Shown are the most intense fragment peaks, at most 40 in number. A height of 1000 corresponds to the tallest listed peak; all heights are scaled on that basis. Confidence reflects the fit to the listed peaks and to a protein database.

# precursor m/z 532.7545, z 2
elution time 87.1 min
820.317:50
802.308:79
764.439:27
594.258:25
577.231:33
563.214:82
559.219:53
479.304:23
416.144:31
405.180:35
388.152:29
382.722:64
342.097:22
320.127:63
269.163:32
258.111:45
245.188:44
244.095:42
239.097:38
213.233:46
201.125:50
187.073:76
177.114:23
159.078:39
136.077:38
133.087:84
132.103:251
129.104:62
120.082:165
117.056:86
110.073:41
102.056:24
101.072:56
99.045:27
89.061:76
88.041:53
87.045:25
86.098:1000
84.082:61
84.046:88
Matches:
1. QEFGDQDLL (confidence 50%)
2. QEFGDQDIL (confidence 50%)
Mass alone cannot separate the I and L versions.
Precursor neutral mass: 1063.494 Da
Labelled peaks, taking the likeliest candidate:
* 86.098 = immonium L/I
* 132.103 = y1
* 120.082 = immonium F
* 84.046 = immonium E-H2O
* 802.308 = b7-H2O
* 320.127 = int. FGD
* 101.072 = a1
* 559.219 = b5-H2O
* 88.041 = immonium D
* 820.317 = b7
* 258.111 = b2
* 245.188 = y2
* 244.095 = int. DQ
* 405.180 = b3
* 577.231 = b5
* 416.144 = int. GDQD
* 388.152 = b3-NH3
* 102.056 = immonium E

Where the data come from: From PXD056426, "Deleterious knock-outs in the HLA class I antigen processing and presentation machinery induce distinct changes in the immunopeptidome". Organism: Homo sapiens. Sample details: strain: HAP1; material: cultured cells; extract: HLA class I immunopeptides (W6/32 immunoprecipitation). Enzyme field: none; sample not digested. Measured on Q Exactive HF (HCD).